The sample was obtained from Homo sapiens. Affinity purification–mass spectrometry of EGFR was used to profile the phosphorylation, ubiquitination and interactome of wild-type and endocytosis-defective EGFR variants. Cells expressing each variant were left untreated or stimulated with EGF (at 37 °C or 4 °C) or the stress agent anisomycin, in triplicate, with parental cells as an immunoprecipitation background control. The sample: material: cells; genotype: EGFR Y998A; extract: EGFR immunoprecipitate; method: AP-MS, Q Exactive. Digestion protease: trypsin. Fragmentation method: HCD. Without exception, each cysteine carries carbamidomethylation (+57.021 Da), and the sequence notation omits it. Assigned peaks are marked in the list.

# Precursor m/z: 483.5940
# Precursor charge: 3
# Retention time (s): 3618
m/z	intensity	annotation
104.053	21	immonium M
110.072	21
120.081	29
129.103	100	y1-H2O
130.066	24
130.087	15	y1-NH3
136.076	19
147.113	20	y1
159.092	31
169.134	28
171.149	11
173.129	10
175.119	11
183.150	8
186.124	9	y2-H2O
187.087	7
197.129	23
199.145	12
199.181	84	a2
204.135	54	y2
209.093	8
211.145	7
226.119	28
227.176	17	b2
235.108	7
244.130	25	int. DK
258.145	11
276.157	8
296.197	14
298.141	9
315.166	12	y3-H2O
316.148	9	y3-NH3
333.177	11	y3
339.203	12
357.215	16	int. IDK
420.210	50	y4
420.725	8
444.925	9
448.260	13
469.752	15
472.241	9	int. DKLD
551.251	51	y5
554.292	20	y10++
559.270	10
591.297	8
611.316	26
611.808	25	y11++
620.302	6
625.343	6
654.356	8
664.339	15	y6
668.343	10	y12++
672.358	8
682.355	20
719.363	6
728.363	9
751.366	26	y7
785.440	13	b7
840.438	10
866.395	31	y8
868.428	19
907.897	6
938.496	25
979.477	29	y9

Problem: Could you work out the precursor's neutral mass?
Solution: Neutral mass = 3 × (m/z − 1.00728) = 1447.760 Da.

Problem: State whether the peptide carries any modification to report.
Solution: No reportable modification.

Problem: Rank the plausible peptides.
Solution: LIDKLDSLMSEGK, probability 99%